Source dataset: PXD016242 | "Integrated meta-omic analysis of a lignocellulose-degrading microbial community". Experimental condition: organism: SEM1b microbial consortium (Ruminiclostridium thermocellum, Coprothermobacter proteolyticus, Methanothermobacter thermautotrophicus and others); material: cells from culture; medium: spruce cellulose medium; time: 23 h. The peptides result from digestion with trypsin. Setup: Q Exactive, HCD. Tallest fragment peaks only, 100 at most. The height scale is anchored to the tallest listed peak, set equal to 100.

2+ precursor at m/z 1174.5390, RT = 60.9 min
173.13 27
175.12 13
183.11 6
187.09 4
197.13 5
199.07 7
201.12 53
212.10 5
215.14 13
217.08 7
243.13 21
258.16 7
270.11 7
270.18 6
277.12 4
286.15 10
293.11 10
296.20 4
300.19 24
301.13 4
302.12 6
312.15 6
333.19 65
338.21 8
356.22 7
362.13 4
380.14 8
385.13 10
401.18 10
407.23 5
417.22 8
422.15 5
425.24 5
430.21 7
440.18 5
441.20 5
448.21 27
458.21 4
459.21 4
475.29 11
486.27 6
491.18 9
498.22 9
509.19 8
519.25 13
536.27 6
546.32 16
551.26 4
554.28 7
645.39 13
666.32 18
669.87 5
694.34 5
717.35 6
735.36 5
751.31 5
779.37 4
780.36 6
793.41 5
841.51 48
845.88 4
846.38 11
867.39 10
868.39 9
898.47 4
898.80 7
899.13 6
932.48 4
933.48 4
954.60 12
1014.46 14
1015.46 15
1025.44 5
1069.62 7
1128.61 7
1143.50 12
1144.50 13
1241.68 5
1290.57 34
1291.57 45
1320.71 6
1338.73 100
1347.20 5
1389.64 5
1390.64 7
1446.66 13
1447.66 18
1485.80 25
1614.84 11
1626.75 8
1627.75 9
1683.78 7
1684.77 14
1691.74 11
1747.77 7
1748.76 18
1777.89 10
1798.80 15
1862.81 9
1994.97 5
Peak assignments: y1 175.12; y3 333.19; y4 448.21; y5 519.25; y6 666.32; y8 868.39; y9 1015.46; y10 1144.50; y11 1291.57; y12 1390.64; y13 1447.66; y15 1691.74; y15^2 846.38; y16 1748.76; y17 1862.81; b2 201.12; b3 300.19; b4 486.27; y2-H2O 258.16; y4-H2O 430.21; y15-CH4SO 1627.75; y16-CH4SO 1684.77; b2-H2O 183.11; a2 173.13; internal GPM(ox) 302.12
Candidate sequences:
1. TVVWNGPM(ox)GVFEFSN(deam)FAN(deam)GTR (70%)
2. TVVWN(deam)GPM(ox)GVFEFSNFAN(deam)GTR (5%)
3. another sequence or form (25%)
Too few site-determining ions to place the modification firmly.
Measured neutral mass: 2347.063 Da